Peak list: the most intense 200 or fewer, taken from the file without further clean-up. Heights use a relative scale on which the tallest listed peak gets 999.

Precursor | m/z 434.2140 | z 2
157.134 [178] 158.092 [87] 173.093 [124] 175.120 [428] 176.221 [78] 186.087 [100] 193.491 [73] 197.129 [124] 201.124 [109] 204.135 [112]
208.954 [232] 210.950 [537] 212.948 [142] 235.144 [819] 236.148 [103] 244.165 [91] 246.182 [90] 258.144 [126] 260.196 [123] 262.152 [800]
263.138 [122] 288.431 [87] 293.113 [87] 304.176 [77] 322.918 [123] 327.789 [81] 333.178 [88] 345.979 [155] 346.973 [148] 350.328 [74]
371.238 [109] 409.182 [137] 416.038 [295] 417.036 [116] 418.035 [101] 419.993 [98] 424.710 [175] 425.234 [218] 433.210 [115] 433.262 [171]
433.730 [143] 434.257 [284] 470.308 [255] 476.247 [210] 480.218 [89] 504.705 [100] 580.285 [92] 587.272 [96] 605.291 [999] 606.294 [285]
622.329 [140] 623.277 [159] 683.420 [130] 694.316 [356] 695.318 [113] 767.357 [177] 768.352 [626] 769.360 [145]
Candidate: VYEVDSR
Posterior probability: 0.99
Close rivals: nothing close
Modified residues: none; Formula: C37H58N10O14; Calculated monoisotopic mass: 866.4134 Da; Error: +0.1 ppm; Explained intensity: 41%; Source protein: Uncharacterized protein aq_1453 (aq_1453, O67438); Location: 222-228
Peak labels: 175.120 (y(1)), 262.152 (y(2)), 476.247 (y(4)), 605.291 (y(5)), 768.352 (y(6)), 263.138 (b(2)), 158.092 (y(1)-NH3), 235.144 (a(2)), 293.113 (int YE), 236.148 (a(2) iso1), 606.294 (y(5) iso1), 769.360 (y(6) iso1)

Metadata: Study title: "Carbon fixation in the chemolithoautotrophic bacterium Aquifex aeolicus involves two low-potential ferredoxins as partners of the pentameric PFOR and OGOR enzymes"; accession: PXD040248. Sampled organism(s): Aquifex aeolicus. Sample details: strain: VF5; material: cells; medium: SME mineral medium with thiosulfate under H2/CO2; time: late exponential phase; extract: total protein extract (5% SDS), S-Trap digestion. For digestion, trypsin was used. Fragment spectra were generated by HCD and measured on Q Exactive.